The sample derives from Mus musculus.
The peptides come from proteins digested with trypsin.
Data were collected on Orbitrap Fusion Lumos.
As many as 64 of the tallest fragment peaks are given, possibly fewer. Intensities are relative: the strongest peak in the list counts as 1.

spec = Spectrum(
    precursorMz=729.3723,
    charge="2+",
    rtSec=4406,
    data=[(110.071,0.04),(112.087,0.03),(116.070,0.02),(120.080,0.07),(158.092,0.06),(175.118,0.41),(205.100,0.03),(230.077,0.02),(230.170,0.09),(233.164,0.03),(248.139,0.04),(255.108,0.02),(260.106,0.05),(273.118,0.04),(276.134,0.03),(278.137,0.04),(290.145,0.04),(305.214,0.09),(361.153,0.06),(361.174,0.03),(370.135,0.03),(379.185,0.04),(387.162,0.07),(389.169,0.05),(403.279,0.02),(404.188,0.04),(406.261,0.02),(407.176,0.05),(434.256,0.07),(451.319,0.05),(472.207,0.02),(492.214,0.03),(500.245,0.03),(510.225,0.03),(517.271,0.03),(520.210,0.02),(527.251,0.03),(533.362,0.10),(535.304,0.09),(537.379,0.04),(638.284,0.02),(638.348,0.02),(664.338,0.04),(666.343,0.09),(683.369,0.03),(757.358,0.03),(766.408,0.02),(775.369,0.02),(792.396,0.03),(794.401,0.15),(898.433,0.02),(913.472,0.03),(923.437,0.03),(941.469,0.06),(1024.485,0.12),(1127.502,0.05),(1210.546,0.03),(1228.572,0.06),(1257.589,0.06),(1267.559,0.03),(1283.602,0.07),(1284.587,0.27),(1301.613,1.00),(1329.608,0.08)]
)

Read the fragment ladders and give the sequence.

With m/z 729.3723 and charge 2+, the precursor has a neutral mass of 1456.730 Da.

Start at 19.018 (water plus a proton) and follow the y series from the C-terminus:
y1 175.118: +156.100 = R
y2 290.145: +115.027 = D
y3 404.188: +114.043 = N
y4 517.271: +113.083 = L/I
y5 664.338: +147.067 = F
y6 792.396: +128.058 = Q
y7 923.437: +131.041 = M
y8 1024.485: +101.048 = T
Step from the last y ion to MH+: 433.25 = E with the terminal +304.21

b fragments, read from the N-terminus, starting with one proton (1.007):
b1 434.256: +433.249 = E with the terminal +304.21
b2 535.304: +101.048 = T
b3 666.343: +131.039 = M
b4 794.401: +128.058 = Q
b5 941.469: +147.068 = F

The matched peptide reads [+304.2071]-ETMQFLNDR and has a calculated mass of 1456.731 Da. Note that the steps do not separate L from I.

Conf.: confident
Peak labels: 112.087 [immonium R-NH3], 120.080 [immonium F], 158.092 [y1-NH3], 175.118 [y1], 273.118 [y2-NH3], 290.145 [y2], 305.214 [intact tag], 361.153 [int. TMQ], 387.162 [y3-NH3], 404.188 [y3], 406.261 [a1], 407.176 [int. MQF], 434.256 [b1], 500.245 [y4-NH3], 517.271 [y4], 535.304 [b2], 638.348 [a3], 664.338 [y5], 666.343 [b3], 766.408 [a4], 775.369 [y6-NH3], 792.396 [y6], 794.401 [b4], 913.472 [a5], 923.437 [y7], 941.469 [b5], 1024.485 [y8]